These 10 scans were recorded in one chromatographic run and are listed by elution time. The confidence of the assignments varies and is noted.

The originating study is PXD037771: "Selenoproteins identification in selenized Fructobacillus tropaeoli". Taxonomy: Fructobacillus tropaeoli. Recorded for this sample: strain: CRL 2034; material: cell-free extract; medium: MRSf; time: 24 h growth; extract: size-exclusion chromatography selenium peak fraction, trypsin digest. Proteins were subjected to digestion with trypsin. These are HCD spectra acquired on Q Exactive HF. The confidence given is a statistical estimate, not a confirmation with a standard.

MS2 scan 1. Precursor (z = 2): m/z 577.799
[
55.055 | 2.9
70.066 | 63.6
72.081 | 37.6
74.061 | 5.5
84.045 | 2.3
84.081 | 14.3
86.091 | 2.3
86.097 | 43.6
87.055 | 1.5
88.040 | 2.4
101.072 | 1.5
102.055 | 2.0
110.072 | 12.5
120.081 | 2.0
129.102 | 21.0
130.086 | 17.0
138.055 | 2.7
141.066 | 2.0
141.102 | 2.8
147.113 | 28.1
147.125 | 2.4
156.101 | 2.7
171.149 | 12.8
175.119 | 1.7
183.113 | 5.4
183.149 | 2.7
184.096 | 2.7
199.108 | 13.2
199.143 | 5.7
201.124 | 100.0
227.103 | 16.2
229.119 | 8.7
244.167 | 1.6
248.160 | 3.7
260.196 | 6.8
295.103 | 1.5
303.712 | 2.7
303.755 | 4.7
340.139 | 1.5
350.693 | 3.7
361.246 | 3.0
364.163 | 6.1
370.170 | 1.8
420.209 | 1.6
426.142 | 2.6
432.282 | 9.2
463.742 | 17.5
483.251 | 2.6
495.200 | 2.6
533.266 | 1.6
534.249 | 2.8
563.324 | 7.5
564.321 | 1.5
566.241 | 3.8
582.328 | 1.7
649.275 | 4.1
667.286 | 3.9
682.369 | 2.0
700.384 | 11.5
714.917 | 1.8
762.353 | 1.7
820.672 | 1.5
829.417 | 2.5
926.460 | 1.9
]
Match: DLPEHMATLK
Chance of being right: 0.99
PTMs: none; Molecular formula: C50H83N13O16S; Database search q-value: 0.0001; Species: Fructobacillus tropaeoli; Order not fixed by the main ion series: D1-L2
Interpreted peaks: y1 = 147.11 | y2 = 260.20 | y3 = 361.25 | y4 = 432.28 | y5 = 563.32 | y6 = 700.38 | y6++ = 350.69 | y7 = 829.42 | y8 = 926.46 | y8++ = 463.74 | b2 = 229.12 | y1-H2O = 129.10 | y1-NH3 = 130.09 | y6-H2O = 682.37 | a1 = 88.04 | a2 = 201.12 | internal PE-CO = 199.11 | internal PE = 227.10 | internal PEH = 364.16 | internal PEHM = 495.20 | internal PEHMA = 566.24 | internal PEHMAT = 667.29 | imm(P) = 70.07 | imm(T) = 74.06 | imm(E-H2O) = 84.05 | imm(K-NH3) = 84.08 | imm(L/I) = 86.10 | imm(E) = 102.06 | imm(H) = 110.07

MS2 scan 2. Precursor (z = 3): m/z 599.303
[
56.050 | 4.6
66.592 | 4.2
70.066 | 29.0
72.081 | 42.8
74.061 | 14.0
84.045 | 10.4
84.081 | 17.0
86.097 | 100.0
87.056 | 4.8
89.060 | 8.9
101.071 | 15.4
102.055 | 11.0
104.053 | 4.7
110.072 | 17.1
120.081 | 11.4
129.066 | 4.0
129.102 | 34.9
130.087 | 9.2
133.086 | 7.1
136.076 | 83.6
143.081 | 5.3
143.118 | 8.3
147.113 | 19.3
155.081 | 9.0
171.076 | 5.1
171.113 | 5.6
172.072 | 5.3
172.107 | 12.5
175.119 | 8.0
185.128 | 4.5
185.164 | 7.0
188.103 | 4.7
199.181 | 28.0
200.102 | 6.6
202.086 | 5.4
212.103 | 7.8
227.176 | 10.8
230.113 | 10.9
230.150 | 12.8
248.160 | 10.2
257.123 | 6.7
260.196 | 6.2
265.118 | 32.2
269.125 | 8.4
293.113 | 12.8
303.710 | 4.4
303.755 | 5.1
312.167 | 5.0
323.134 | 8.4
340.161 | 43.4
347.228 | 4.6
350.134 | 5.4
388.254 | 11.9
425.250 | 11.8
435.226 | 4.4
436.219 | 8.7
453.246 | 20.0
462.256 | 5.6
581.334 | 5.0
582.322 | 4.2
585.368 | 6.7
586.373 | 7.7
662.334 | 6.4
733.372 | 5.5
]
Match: YEGITKEEIAAEDVTK
Chance of being right: 0.99
PTMs: none; Molecular formula: C78H126N18O30; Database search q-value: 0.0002; Order not fixed by the main ion series: Y1-E2, I4-I9, A11-E12
Interpreted peaks: y1 = 147.11 | y1++ = 74.06 | y2 = 248.16 | y3 = 347.23 | y4 = 462.26 | y6 = 662.33 | y7 = 733.37 | b2 = 293.11 | b3 = 350.13 | y1-H2O = 129.10 | y1-NH3 = 130.09 | y2-H2O = 230.15 | a2 = 265.12 | internal AA = 143.08 | internal GI-CO = 143.12 | internal GI = 171.11 | internal IA = 185.13 | imm(V) = 72.08 | imm(E-H2O) = 84.05 | imm(K-NH3) = 84.08 | imm(L/I) = 86.10 | imm(E) = 102.06 | imm(Y) = 136.08

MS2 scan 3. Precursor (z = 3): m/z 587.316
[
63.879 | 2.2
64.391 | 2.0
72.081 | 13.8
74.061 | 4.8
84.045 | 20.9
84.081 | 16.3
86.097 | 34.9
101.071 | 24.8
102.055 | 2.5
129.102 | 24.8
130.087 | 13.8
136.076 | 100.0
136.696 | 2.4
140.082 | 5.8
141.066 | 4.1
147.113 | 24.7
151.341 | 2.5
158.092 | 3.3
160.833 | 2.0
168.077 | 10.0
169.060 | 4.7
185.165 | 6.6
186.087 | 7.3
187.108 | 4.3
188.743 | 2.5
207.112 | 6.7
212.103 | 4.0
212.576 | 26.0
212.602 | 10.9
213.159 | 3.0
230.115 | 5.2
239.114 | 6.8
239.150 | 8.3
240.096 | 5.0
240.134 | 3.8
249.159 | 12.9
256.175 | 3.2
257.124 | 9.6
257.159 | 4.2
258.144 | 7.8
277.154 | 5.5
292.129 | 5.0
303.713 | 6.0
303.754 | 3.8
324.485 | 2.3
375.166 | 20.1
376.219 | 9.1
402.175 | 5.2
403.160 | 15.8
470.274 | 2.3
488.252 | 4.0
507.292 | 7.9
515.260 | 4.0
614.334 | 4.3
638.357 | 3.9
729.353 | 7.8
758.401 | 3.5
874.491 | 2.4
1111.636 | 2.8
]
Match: QGAYIVDVRPGVETQK
Chance of being right: 0.90
PTMs: none; Molecular formula: C77H126N22O25; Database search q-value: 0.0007; Species: Fructobacillus tropaeoli; Order not fixed by the main ion series: Q1-G2, Y4-I5, V6-D7, V8-R9, P10-E13, T14-Q15
Interpreted peaks: y1 = 147.11 | y1++ = 74.06 | y3 = 376.22 | y7 = 758.40 | y9++ = 507.29 | y11++ = 614.33 | b2 = 186.09 | b3 = 257.12 | y1-H2O = 129.10 | y1-NH3 = 130.09 | y2-H2O = 257.16 | y2-NH3 = 258.14 | b2-H2O = 168.08 | b2-NH3 = 169.06 | b3-H2O = 239.11 | b3-NH3 = 240.10 | b4-H2O = 402.18 | b4-NH3 = 403.16 | b5-H2O = 515.26 | b7-H2O = 729.35 | a1 = 101.07 | a2 = 158.09 | internal IV-CO = 185.17 | internal TQ-H2O = 212.10 | internal IV = 213.16 | internal TQ = 230.12 | internal YI-CO = 249.16 | internal VR = 256.18 | internal YI = 277.15 | internal GAY = 292.13 | internal VDVR = 470.27 | imm(V) = 72.08 | imm(E-H2O) = 84.05 | imm(K-NH3) = 84.08 | imm(L/I) = 86.10 | imm(E) = 102.06 | imm(Y) = 136.08

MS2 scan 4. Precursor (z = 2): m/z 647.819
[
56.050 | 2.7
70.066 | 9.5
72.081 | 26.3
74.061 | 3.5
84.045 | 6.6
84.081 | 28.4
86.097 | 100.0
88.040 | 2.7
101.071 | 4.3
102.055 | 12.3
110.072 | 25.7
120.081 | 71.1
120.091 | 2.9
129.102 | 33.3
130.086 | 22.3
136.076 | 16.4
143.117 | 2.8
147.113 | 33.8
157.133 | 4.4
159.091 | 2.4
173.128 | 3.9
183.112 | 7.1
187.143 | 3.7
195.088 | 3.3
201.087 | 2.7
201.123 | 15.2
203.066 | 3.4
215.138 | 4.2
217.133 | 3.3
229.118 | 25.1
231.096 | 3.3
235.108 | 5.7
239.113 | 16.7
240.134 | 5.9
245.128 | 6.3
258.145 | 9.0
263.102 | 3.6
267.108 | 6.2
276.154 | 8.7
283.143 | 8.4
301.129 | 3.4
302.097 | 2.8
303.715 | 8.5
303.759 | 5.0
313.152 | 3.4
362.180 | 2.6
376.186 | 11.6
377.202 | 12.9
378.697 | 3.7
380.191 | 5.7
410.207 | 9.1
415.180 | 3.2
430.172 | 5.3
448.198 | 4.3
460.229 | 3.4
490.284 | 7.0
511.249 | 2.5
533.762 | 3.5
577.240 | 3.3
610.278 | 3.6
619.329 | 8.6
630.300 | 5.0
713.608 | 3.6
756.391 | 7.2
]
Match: LDFYHEITEK
Chance of being right: 0.99
PTMs: none; Molecular formula: C60H87N13O19; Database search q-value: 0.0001; Order not fixed by the main ion series: L1-D2
Interpreted peaks: y1 = 147.11 | y2 = 276.15 | y3 = 377.20 | y4 = 490.28 | y5 = 619.33 | y6 = 756.39 | y6++ = 378.70 | y7++ = 460.23 | y8++ = 533.76 | b2 = 229.12 | b3 = 376.19 | y1-H2O = 129.10 | y1-NH3 = 130.09 | y2-H2O = 258.15 | a2 = 201.12 | internal IT-CO = 187.14 | internal IT = 215.14 | internal TE = 231.10 | internal DF-CO = 235.11 | internal HE-CO = 239.11 | internal DF = 263.10 | internal HE = 267.11 | internal YH = 301.13 | internal HEI-H2O = 362.18 | internal HEI = 380.19 | internal YHE = 430.17 | internal FYH = 448.20 | internal FYHE = 577.24 | imm(T) = 74.06 | imm(E-H2O) = 84.05 | imm(K-NH3) = 84.08 | imm(L/I) = 86.10 | imm(D) = 88.04 | imm(E) = 102.06 | imm(H) = 110.07 | imm(F) = 120.08 | imm(Y) = 136.08

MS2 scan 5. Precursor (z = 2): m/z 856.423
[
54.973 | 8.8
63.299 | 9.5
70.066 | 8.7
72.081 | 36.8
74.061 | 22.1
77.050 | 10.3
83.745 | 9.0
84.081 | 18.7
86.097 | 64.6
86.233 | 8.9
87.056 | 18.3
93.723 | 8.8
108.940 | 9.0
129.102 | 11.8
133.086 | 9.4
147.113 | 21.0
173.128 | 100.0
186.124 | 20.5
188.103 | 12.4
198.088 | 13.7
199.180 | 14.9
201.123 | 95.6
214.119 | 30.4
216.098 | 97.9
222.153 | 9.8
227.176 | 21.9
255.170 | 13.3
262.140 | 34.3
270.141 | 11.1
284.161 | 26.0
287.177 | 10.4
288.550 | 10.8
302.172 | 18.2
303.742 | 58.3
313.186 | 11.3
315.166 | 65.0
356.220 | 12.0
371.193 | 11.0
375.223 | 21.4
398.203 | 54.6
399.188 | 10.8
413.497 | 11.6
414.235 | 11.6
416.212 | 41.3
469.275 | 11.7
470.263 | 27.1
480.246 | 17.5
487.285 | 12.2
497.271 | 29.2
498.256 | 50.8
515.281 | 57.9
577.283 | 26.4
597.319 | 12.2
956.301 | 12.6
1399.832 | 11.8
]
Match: SLTNVVFTTGDSDLDK
Chance of being right: 0.99
PTMs: none; Molecular formula: C73H118N18O29; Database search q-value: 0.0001; Species: Fructobacillus tropaeoli; Order not fixed by the main ion series: S1-L2, V6-D11, S12-D13
Interpreted peaks: y1 = 147.11 | y2 = 262.14 | y3 = 375.22 | y5 = 577.28 | b2 = 201.12 | b3 = 302.17 | b4 = 416.21 | b5 = 515.28 | y1-H2O = 129.10 | b3-H2O = 284.16 | b4-H2O = 398.20 | b4-NH3 = 399.19 | b5-H2O = 497.27 | b5-NH3 = 498.26 | b6-NH3 = 597.32 | a2 = 173.13 | a5 = 487.29 | internal NV-CO = 186.12 | internal TN-CO = 188.10 | internal TN-H2O = 198.09 | internal NV = 214.12 | internal TN = 216.10 | internal NVV = 313.19 | internal TNV = 315.17 | internal TNVV = 414.24 | imm(V) = 72.08 | imm(T) = 74.06 | imm(K-NH3) = 84.08 | imm(L/I) = 86.10 | imm(N) = 87.06

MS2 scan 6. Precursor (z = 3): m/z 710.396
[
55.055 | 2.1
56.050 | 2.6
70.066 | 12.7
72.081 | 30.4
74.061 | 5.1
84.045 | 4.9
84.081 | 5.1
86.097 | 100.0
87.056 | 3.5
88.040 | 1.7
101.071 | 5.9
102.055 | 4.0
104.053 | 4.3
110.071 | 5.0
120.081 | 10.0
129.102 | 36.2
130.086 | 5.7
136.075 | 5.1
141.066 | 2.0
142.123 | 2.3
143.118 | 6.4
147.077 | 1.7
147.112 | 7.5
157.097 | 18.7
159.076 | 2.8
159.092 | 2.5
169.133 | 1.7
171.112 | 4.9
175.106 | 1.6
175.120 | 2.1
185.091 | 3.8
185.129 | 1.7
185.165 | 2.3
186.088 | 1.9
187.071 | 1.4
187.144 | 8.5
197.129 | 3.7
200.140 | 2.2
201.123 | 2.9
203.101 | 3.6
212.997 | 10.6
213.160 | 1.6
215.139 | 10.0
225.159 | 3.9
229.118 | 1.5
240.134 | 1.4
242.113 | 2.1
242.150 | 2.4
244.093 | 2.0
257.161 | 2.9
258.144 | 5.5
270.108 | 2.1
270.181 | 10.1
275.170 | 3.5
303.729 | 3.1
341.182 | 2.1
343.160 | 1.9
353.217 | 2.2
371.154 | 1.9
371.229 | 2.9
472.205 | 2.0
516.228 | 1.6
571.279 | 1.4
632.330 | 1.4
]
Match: GVLTTGTEVEIVGLKDEIQK
Chance of being right: 0.90
PTMs: none; Molecular formula: C93H161N23O33; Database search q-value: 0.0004; Species: Fructobacillus tropaeoli; Order not fixed by the main ion series: G1-V2, T5-K15, D16-I18
Interpreted peaks: y1 = 147.11 | y1++ = 74.06 | y2 = 275.17 | y5 = 632.33 | b2 = 157.10 | b3 = 270.18 | b4 = 371.23 | y1-NH3 = 130.09 | y2-H2O = 257.16 | y2-NH3 = 258.14 | b4-H2O = 353.22 | a2 = 129.10 | internal TG-H2O = 141.07 | internal GL-CO = 143.12 | internal TG = 159.08 | internal GL = 171.11 | internal TT-CO = 175.11 | internal TT-H2O = 185.09 | internal VL-CO = 185.17 | internal LT-CO = 187.14 | internal LT-H2O = 197.13 | internal EV-CO = 201.12 | internal TT = 203.10 | internal VL = 213.16 | internal LT = 215.14 | internal EV = 229.12 | internal IQ = 242.15 | imm(V) = 72.08 | imm(E-H2O) = 84.05 | imm(K-NH3) = 84.08 | imm(L/I) = 86.10 | imm(D) = 88.04 | imm(Q) = 101.07 | imm(E) = 102.06

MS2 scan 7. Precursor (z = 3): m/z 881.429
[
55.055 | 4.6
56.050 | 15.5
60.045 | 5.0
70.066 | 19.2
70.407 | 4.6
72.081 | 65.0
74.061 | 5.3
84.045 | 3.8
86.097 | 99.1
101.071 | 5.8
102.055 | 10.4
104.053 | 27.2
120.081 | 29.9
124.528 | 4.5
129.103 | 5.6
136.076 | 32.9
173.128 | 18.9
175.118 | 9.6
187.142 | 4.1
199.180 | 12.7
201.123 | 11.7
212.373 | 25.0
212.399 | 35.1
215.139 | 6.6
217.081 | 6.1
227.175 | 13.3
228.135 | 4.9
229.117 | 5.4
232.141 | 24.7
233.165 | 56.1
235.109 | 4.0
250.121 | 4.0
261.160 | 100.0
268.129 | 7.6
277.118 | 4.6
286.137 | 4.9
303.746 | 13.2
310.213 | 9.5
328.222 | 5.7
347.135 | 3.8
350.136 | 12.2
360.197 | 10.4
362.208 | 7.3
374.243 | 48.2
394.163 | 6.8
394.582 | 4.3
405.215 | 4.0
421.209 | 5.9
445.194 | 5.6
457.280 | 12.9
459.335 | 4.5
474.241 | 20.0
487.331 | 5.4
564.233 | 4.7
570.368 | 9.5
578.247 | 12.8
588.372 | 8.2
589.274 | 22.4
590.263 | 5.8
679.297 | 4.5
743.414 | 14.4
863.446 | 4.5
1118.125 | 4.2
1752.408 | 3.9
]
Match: IFLLTPSTYEVAGSMSENLDNQGR
Chance of being right: 0.90
PTMs: none; Molecular formula: C114H180N30O40S; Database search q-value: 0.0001; Species: Fructobacillus tropaeoli; Order not fixed by the main ion series: I1-F2, P6-L19
Interpreted peaks: y1 = 175.12 | y2 = 232.14 | y3 = 360.20 | y4 = 474.24 | y5 = 589.27 | b2 = 261.16 | b3 = 374.24 | b4 = 487.33 | b5 = 588.37 | y5-H2O++ = 286.14 | b5-H2O = 570.37 | a2 = 233.17 | a4 = 459.34 | internal LT-CO = 187.14 | internal LL-CO = 199.18 | internal EV-CO = 201.12 | internal LT = 215.14 | internal SE = 217.08 | internal LL = 227.18 | internal NL = 228.14 | internal EV = 229.12 | internal LLT-H2O = 310.21 | internal LLT = 328.22 | internal AGSM = 347.14 | internal TYE = 394.16 | internal PSTYE = 578.25 | imm(S) = 60.05 | imm(P) = 70.07 | imm(V) = 72.08 | imm(T) = 74.06 | imm(E-H2O) = 84.05 | imm(L/I) = 86.10 | imm(Q) = 101.07 | imm(E) = 102.06 | imm(M) = 104.05 | imm(F) = 120.08 | imm(Y) = 136.08

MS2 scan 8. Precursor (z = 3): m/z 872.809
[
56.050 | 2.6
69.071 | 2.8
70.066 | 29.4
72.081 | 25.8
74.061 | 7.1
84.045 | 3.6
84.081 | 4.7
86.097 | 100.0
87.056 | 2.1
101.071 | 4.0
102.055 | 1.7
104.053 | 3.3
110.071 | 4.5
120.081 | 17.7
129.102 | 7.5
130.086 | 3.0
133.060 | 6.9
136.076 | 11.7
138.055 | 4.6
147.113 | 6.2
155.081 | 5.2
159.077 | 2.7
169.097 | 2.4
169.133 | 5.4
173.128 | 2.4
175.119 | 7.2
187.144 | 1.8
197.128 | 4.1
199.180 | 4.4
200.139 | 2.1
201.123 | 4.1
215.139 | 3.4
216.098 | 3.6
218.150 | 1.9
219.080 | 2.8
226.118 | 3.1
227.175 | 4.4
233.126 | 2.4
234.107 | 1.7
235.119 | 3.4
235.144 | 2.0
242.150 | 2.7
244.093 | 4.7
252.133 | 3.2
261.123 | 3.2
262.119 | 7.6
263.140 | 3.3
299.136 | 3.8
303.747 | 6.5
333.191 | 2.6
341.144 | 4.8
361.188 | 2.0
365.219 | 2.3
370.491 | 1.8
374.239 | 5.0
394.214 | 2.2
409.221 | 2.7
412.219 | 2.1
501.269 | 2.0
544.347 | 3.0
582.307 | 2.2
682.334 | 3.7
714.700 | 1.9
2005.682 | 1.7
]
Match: KAM[+15.9949]LEDIAILTGGTVVTDDLGLNLK
Chance of being right: 0.60
Interpreted peaks: y1 = 147.11 | y1++ = 74.06 | y3 = 374.24 | y5 = 544.35 | b2 = 200.14 | b9++ = 501.27 | y1-H2O = 129.10 | y1-NH3 = 130.09 | internal TGG = 216.10 | imm(V) = 72.08 | imm(E-H2O) = 84.05 | imm(K-NH3) = 84.08 | imm(L/I) = 86.10 | imm(N) = 87.06 | imm(E) = 102.06 | imm(M) = 104.05

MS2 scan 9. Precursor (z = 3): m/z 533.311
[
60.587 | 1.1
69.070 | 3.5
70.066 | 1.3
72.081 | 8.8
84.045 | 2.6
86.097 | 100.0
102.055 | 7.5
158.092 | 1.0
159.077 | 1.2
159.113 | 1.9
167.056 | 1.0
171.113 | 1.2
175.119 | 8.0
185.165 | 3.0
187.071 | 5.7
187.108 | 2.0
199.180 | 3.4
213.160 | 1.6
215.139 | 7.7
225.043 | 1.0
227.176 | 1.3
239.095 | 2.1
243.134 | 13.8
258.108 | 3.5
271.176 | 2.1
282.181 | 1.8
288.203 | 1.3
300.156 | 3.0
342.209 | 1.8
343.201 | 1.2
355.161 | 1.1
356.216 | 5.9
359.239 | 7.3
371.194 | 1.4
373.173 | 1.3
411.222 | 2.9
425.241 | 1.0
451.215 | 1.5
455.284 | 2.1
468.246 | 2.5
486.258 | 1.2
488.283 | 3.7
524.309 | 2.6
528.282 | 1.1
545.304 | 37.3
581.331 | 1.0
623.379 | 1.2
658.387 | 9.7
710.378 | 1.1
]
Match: LEIVSVGELIGEAIR
Chance of being right: 0.99
PTMs: none; Molecular formula: C71H124N18O23; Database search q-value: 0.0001; Species: Fructobacillus tropaeoli; Order not fixed by the main ion series: L1-E2, S5-L9
Interpreted peaks: y1 = 175.12 | y2 = 288.20 | y3 = 359.24 | y4 = 488.28 | y5 = 545.30 | y6 = 658.39 | b2 = 243.13 | b3 = 356.22 | b4 = 455.28 | y1-NH3 = 158.09 | y2-NH3 = 271.18 | y3-NH3 = 342.21 | y5-NH3 = 528.28 | b5-H2O = 524.31 | b6-H2O = 623.38 | a2 = 215.14 | internal GE-CO = 159.08 | internal VS-CO = 159.11 | internal IG = 171.11 | internal IV-CO = 185.17 | internal GE = 187.07 | internal VS = 187.11 | internal LI-CO = 199.18 | internal IV = 213.16 | internal LI = 227.18 | internal GEA = 258.11 | internal GEL = 300.16 | internal IGEA = 371.19 | internal SVGE = 373.17 | imm(V) = 72.08 | imm(E-H2O) = 84.05 | imm(L/I) = 86.10 | imm(E) = 102.06

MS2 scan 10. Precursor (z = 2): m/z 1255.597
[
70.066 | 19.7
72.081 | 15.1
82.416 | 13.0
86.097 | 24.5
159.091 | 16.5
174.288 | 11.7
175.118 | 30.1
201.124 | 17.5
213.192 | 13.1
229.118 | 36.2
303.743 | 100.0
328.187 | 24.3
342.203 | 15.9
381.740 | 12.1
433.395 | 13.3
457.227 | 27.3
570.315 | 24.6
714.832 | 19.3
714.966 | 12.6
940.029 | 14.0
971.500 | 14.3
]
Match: DLVELYWQVADPTDATGQFADR
Chance of being right: 0.60
Interpreted peaks: y1 = 175.12 | b2 = 229.12 | b3 = 328.19 | b4 = 457.23 | b5 = 570.32 | a2 = 201.12 | internal LVE = 342.20 | imm(P) = 70.07 | imm(V) = 72.08 | imm(L/I) = 86.10 | imm(W) = 159.09